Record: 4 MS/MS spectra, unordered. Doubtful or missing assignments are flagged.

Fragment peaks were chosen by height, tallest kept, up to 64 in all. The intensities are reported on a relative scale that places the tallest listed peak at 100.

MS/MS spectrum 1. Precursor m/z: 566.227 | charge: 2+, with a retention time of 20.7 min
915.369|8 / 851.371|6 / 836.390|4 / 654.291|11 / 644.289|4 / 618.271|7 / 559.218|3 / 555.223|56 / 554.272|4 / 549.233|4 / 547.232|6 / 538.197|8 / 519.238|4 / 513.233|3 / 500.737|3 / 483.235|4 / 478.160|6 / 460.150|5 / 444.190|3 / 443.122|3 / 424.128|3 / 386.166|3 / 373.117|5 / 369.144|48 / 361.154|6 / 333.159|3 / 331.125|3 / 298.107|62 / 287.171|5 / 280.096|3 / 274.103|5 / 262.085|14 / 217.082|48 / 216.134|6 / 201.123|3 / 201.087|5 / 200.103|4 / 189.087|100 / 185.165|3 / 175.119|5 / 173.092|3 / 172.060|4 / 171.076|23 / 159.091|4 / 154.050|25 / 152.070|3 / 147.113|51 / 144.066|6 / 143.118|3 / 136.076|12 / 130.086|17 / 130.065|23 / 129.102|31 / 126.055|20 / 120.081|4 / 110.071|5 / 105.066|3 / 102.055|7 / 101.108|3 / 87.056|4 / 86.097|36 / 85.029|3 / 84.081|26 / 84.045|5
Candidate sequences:
* SEGGM(ox)VWAC(triox)K - probable
Interpreted peaks: 84.045 (imm(E-H2O)), 84.081 (imm(K-NH3)), 101.108 (imm(K)), 102.055 (imm(E)), 129.102 (y(1)-H2O+), 130.086 (y(1)-NH3+), 147.113 (y(1)+), 159.091 (imm(W)), 189.087 (a(2)+), 217.082 (b(2)+), 262.085 (internal-GGM(ox)), 274.103 (b(3)+), 280.096 (y(2)-H2O+), 298.107 (y(2)+), 331.125 (b(4)+), 361.154 (internal-GGM(ox)V), 369.144 (y(3)+), 460.150 (b(5)-H2O+), 478.160 (b(5)+), 513.233 (b(6)-CH4SO+), 538.197 (y(4)-NH3+), 555.223 (y(4)+), 559.218 (b(6)-H2O+), 654.291 (y(5)+), 851.371 (y(8)-CH4SO+), 915.369 (y(8)+)

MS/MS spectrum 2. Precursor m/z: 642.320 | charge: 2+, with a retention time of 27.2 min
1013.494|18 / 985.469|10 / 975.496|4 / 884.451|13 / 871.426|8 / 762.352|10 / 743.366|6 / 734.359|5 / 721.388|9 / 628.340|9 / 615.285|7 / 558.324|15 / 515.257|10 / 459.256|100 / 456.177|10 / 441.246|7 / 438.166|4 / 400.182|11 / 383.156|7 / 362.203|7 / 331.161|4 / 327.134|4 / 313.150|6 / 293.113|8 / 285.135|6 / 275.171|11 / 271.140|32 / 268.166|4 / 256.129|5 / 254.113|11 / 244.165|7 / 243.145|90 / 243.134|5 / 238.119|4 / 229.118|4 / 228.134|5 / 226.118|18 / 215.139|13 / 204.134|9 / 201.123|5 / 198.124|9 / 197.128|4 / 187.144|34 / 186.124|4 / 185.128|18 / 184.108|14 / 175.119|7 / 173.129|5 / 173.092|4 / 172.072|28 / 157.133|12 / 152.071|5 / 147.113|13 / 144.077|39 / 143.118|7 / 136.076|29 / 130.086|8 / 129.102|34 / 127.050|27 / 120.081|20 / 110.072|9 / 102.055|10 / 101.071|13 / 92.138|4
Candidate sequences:
* (cam)-NVEYYVPSAGK - probable
Interpreted peaks: 102.055 (imm(E)), 129.102 (y(1)-H2O+), 130.086 (y(1)-NH3+), 136.076 (imm(Y)), 144.077 (a(1)+), 147.113 (y(1)+), 172.072 (b(1)+), 186.124 (y(2)-H2O+), 197.128 (internal-VP), 201.123 (internal-VE-CO), 204.134 (y(2)+), 229.118 (internal-VE), 238.119 (internal-PSA-H2O), 243.145 (a(2)+), 254.113 (b(2)-NH3+), 256.129 (internal-PSA), 271.140 (b(2)+), 275.171 (y(3)+), 293.113 (internal-EY), 313.150 (internal-PSAG), 327.134 (internal-YY), 362.203 (y(4)+), 383.156 (b(3)-NH3+), 400.182 (b(3)+), 438.166 (internal-EYY-H2O), 441.246 (y(5)-H2O+), 456.177 (internal-EYY), 459.256 (y(5)+), 558.324 (y(6)+), 721.388 (y(7)+), 884.451 (y(8)+), 1013.494 (y(9)+)

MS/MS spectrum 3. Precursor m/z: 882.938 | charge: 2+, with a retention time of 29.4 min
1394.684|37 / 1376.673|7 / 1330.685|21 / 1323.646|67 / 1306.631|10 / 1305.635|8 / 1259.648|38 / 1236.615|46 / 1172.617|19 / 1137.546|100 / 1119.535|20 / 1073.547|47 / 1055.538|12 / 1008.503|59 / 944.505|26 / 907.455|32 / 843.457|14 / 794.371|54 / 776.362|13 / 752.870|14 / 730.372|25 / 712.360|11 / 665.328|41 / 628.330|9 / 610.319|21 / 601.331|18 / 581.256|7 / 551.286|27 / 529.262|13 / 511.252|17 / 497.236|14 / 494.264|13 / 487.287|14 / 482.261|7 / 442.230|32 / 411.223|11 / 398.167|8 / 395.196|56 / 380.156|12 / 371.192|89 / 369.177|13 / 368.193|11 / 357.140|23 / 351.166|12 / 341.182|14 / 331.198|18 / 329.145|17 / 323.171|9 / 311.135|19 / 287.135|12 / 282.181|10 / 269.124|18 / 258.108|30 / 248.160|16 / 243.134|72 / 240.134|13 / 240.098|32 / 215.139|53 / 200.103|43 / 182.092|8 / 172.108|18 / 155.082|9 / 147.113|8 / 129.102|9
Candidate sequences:
* LEQASVQ(deam)TIENGVM(ox)TK - confident
Interpreted peaks: 129.102 (y(1)-H2O+), 147.113 (y(1)+), 172.108 (internal-QA-CO), 200.103 (internal-QA), 215.139 (a(2)+), 240.098 (internal-EQ-H2O), 243.134 (b(2)+), 248.160 (y(2)+), 258.108 (internal-EQ), 269.124 (internal-QAS-H2O), 287.135 (internal-QAS), 311.135 (internal-EQA-H2O), 329.145 (internal-EQA), 331.198 (y(3)-CH4SO+), 371.192 (b(3)+), 395.196 (y(3)+), 442.230 (b(4)+), 487.287 (y(5)-CH4SO+), 494.264 (y(4)+), 511.252 (b(5)-H2O+), 529.262 (b(5)+), 551.286 (y(5)+), 601.331 (y(6)-CH4SO+), 610.319 (b(6)-H2O+), 628.330 (b(6)+), 665.328 (y(6)+), 730.372 (y(7)-CH4SO+), 752.870 (y(14)-H2O++), 776.362 (y(7)-H2O+), 794.371 (y(7)+), 843.457 (y(8)-CH4SO+), 907.455 (y(8)+), 944.505 (y(9)-CH4SO+), 1008.503 (y(9)+), 1073.547 (y(10)-CH4SO+), 1119.535 (y(10)-H2O+), 1137.546 (y(10)+), 1172.617 (y(11)-CH4SO+), 1236.615 (y(11)+), 1259.648 (y(12)-CH4SO+), 1305.635 (y(12)-H2O+), 1306.631 (y(12)-NH3+), 1323.646 (y(12)+), 1330.685 (y(13)-CH4SO+), 1376.673 (y(13)-H2O+), 1394.684 (y(13)+)

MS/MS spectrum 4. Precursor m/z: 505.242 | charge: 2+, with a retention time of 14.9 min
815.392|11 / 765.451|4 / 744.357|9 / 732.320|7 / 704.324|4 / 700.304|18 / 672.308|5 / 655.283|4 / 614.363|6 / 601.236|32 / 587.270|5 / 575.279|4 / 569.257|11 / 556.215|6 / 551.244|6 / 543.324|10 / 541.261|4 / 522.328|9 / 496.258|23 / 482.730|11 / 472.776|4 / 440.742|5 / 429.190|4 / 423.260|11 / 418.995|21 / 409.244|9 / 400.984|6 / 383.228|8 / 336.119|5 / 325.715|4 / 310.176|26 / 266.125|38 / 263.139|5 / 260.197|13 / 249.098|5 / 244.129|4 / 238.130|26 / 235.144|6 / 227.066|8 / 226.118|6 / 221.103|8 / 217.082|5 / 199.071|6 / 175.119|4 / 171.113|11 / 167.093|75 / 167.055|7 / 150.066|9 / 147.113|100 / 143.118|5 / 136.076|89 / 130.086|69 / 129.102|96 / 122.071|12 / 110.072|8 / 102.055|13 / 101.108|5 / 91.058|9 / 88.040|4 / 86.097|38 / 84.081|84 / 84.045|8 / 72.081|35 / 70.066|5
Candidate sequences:
* H(cam)AYGDVYK - possible
* (cam)-HAYGDVYK - unlikely
The peaks do not settle the modification site.
Interpreted peaks (first sequence): 72.081 (imm(V)), 84.081 (imm(K-NH3)), 88.040 (imm(D)), 101.108 (imm(K)), 110.072 (imm(H)), 129.102 (y(1)-H2O+), 130.086 (y(1)-NH3+), 136.076 (imm(Y)), 147.113 (y(1)+), 167.093 (a(1)+), 235.144 (internal-VY-CO), 238.130 (a(2)+), 263.139 (internal-VY), 266.125 (b(2)+), 310.176 (y(2)+), 336.119 (internal-YGD), 409.244 (y(3)+), 429.190 (b(3)+), 601.236 (b(5)+), 672.308 (a(6)+), 700.304 (b(6)+), 744.357 (y(6)+), 815.392 (y(7)+)

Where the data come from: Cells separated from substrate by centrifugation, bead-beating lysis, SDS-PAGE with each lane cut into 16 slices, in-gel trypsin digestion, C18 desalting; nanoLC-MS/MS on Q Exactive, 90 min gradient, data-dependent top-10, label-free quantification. Recorded for this sample: organism: SEM1b microbial consortium (Ruminiclostridium thermocellum, Coprothermobacter proteolyticus, Methanothermobacter thermautotrophicus and others); material: cells from culture; medium: spruce cellulose medium; time: 23 h. The peptides result from digestion with trypsin. Measured on Q Exactive (HCD).